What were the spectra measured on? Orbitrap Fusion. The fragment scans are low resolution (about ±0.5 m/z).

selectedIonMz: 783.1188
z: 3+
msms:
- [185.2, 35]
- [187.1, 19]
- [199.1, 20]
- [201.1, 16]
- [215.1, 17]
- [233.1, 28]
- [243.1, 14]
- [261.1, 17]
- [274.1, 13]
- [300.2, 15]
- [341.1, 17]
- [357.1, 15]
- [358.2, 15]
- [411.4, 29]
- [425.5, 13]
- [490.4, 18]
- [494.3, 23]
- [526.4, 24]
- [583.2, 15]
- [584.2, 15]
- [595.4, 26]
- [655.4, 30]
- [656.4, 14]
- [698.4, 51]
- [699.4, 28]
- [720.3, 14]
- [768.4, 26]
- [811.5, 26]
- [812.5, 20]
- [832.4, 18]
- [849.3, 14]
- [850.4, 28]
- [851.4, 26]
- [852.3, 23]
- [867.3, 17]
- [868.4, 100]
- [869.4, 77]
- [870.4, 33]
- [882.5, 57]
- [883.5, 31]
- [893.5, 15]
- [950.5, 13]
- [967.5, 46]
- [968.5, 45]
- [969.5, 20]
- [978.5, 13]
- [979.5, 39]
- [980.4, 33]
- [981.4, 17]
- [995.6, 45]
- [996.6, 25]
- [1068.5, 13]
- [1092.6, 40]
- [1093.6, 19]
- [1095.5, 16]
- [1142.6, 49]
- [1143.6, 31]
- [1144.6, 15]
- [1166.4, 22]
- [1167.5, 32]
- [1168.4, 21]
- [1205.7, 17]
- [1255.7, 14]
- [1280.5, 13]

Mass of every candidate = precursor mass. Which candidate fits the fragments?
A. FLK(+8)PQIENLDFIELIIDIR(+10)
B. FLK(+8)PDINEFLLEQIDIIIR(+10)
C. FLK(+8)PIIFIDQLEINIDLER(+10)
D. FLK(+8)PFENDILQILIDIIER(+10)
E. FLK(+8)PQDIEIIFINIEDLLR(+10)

Answer: E

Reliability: 99%
Assigned peaks:
185.2: y1
411.4: y3
526.4: y4
655.4: y5
768.4: y6
882.5: y7
995.6: y8
1142.6: y9
1255.7: y10
261.1: b2
199.1: b3^2+
494.3: b4
850.4: b7
979.5: b8
490.4: b8^2+
1092.6: b9
1205.7: b10
978.5: y8-NH3
243.1: b2-H2O
720.3: b6-NH3
832.4: b7-H2O
233.1: a2
656.4: y5 isotope
883.5: y7 isotope
996.6: y8 isotope
1093.6: b9 isotope
1143.6: y9 isotope